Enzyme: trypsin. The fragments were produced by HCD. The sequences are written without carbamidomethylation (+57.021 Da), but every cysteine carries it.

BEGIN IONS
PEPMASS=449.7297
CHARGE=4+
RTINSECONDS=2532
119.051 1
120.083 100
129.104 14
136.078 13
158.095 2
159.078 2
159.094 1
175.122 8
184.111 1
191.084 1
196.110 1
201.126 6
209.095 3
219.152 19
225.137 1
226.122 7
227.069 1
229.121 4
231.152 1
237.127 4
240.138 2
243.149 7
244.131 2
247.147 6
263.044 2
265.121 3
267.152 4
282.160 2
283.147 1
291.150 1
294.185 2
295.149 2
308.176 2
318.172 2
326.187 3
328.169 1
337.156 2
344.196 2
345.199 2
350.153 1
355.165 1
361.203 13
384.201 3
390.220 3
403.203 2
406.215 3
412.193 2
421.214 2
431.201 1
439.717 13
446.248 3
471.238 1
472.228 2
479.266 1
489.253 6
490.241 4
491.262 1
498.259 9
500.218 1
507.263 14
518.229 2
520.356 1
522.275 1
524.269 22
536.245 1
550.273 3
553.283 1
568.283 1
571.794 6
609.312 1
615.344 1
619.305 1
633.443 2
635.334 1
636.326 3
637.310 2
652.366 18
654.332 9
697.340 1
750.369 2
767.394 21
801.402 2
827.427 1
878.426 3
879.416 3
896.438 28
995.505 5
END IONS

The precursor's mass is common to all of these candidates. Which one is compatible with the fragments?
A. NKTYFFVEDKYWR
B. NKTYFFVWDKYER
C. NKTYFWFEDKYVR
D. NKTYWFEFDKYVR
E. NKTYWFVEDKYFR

A (NKTYFFVEDKYWR).

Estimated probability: 98%
Peak identities: 175.122: y1, 361.203: y2, 524.269: y3, 652.366: y4, 767.394: y5, 384.201: y5^2, 896.438: y6, 995.505: y7, 498.259: y7^2, 571.794: y8^2, 243.149: b2, 344.196: b3, 507.263: b4, 654.332: b5, 801.402: b6, 158.095: y1-17, 635.334: y4-17, 318.172: y4-17^2, 750.369: y5-17, 878.426: y6-18, 879.416: y6-17, 439.717: y6-18^2, 225.137: b2-18, 226.122: b2-17, 326.187: b3-18, 489.253: b4-18, 490.241: b4-17, 636.326: b5-18, 637.310: b5-17, 479.266: a4, 201.126: internal VE-28, 219.152: internal FV-28, 229.121: internal VE, 237.127: internal TY-28, 244.131: internal DK, 247.147: internal FV, 265.121: internal TY, 267.152: internal FF-28, 295.149: internal FF, 350.153: internal YW, 412.193: internal TYF, 536.245: internal EDKY, 120.083: imm. F, 136.078: imm. Y, 159.094: imm. W